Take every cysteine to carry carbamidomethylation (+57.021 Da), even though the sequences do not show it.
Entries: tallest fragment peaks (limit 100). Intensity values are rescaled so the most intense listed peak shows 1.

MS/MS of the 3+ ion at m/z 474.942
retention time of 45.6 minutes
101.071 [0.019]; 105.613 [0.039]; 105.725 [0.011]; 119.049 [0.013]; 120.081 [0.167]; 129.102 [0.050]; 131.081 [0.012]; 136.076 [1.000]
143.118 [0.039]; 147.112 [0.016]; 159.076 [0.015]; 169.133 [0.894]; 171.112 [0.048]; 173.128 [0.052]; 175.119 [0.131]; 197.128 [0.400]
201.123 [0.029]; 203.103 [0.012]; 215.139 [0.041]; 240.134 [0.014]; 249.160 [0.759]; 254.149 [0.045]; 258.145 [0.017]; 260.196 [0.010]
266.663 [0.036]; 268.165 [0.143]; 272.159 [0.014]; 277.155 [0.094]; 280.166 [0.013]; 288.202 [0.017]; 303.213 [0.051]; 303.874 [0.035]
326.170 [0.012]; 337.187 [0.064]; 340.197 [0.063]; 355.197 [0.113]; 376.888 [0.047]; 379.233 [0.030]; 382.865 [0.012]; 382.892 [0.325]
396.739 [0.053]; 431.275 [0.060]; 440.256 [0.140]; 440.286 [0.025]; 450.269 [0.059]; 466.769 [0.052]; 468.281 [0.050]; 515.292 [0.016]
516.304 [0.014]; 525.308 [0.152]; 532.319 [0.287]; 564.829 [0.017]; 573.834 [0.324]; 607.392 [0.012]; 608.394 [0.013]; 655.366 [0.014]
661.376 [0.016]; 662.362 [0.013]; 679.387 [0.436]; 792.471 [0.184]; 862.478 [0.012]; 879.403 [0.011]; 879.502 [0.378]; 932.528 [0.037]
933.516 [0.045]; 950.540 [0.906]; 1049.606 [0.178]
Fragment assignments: 101.071 is imm. Q, 120.081 is imm. F, 131.081 is internal AS-CO, 136.076 is imm. Y, 143.118 is internal VA-CO, 159.076 is internal AS, 169.133 is internal PV-CO, 171.112 is internal VA, 173.128 is internal SL-CO, 175.119 is y1, 197.128 is internal PV, 201.123 is internal SL, 240.134 is internal VAS-H2O, 249.160 is a2, 254.149 is internal ASL-H2O, 258.145 is internal VAS, 266.663 is y4(2+), 268.165 is internal PVA, 272.159 is internal ASL, 277.155 is b2, 303.213 is y2, 340.197 is y5(2+), 355.197 is internal PVAS, 382.892 is y10(3+), 396.739 is y6(2+), 431.275 is y3, 440.256 is y7(2+), 466.769 is y8-H2O(2+), 468.281 is internal PVASL, 515.292 is y4-NH3, 516.304 is y9-H2O(2+), 525.308 is y9(2+), 532.319 is y4, 564.829 is y10-H2O(2+), 573.834 is y10(2+), 655.366 is y11(2+), 661.376 is y5-H2O, 662.362 is y5-NH3, 679.387 is y5, 792.471 is y6, 862.478 is y7-NH3, 879.502 is y7, 932.528 is y8-H2O, 933.516 is y8-NH3, 950.540 is y8, 1049.606 is y9
Potential peptides:
- LYPVASLFTQKR, 99%
Theoretical neutral mass: 1421.8031 Da | Intensity explained: 94% | Bond coverage: 11 of 11 | Observed mass: 1421.804 Da | Residues whose order the peaks leave open: none

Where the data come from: Organism of origin: Homo sapiens. Protease: trypsin. Acquisition: HCD on Q Exactive.